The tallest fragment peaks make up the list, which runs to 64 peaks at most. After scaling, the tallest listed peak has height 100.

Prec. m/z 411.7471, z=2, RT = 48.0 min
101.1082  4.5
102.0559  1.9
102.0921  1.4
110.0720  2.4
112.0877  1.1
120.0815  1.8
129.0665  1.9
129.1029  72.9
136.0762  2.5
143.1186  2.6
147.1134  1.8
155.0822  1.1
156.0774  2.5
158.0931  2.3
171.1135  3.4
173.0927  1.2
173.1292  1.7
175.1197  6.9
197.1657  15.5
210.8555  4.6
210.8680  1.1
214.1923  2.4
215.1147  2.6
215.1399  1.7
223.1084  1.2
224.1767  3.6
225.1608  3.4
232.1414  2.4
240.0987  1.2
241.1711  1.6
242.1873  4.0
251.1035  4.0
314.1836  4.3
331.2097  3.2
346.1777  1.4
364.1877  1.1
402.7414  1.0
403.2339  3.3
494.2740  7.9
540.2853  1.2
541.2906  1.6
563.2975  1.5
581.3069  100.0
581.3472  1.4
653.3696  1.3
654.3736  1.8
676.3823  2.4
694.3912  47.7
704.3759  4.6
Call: KISYVGR (confidence 99%)
Mass error: +4.5 ppm | Backbone bonds with an ion: 6 of 6 | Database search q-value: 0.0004 | Protein match: 2-oxoglutarate dehydrogenase, mitochondrial (Ogdh1, A8JNU6) | Residues: 1071-1077 | Protein's organism: Drosophila melanogaster
Peak identities:
101.1082  4.5 (a1+)
102.0559  1.9 (?)
102.0921  1.4 (?)
110.0720  2.4 (?)
112.0877  1.1 (imm(R-NH3))
120.0815  1.8 (?)
129.0665  1.9 (?)
129.1029  72.9 (?)
136.0762  2.5 (imm(Y))
143.1186  2.6 (?)
147.1134  1.8 (?)
155.0822  1.1 (?)
156.0774  2.5 (?)
158.0931  2.3 (y1-NH3+)
171.1135  3.4 (?)
173.0927  1.2 (?)
173.1292  1.7 (?)
175.1197  6.9 (y1+)
197.1657  15.5 (?)
210.8555  4.6 (?)
210.8680  1.1 (?)
214.1923  2.4 (a2+)
215.1147  2.6 (y2-NH3+)
215.1399  1.7 (?)
223.1084  1.2 (internal SY-CO)
224.1767  3.6 (b2-H2O+)
225.1608  3.4 (b2-NH3+)
232.1414  2.4 (y2+)
240.0987  1.2 (?)
241.1711  1.6 (?)
242.1873  4.0 (b2+)
251.1035  4.0 (internal SY)
314.1836  4.3 (y3-NH3+)
331.2097  3.2 (y3+)
346.1777  1.4 (internal ISY-H2O)
364.1877  1.1 (internal ISY)
402.7414  1.0 (precursor-H2O++)
403.2339  3.3 (precursor-NH3++)
494.2740  7.9 (y4+)
540.2853  1.2 (?)
541.2906  1.6 (?)
563.2975  1.5 (y5-H2O+)
581.3069  100.0 (y5+)
581.3472  1.4 (?)
653.3696  1.3 (?)
654.3736  1.8 (?)
676.3823  2.4 (y6-H2O+)
694.3912  47.7 (y6+)
704.3759  4.6 (?)

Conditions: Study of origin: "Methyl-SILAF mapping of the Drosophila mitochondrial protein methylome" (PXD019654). Taxonomy: Drosophila melanogaster. Proteins were digested with trypsin. Fragmented using HCD.